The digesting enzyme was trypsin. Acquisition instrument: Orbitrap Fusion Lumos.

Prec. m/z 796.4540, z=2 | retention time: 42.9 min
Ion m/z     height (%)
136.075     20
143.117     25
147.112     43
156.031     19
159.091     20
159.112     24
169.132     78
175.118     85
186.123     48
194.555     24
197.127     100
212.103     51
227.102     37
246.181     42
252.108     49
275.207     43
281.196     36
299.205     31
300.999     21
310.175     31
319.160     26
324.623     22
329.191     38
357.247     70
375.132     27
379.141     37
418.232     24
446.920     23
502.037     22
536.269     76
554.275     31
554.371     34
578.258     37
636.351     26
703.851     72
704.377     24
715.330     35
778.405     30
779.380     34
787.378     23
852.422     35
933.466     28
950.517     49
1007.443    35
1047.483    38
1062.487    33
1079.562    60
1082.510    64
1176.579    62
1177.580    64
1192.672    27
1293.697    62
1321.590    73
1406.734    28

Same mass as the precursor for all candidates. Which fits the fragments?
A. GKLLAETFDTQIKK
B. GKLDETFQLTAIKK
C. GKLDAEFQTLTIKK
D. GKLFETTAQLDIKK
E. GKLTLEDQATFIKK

E; GKLTLEDQATFIKK.

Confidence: 99%
Fragment assignments:
147.112	y1
186.123	b2
275.207	y2
281.196	b3-H2O
299.205	b3
950.517	y8
1079.562	y9
1293.697	y11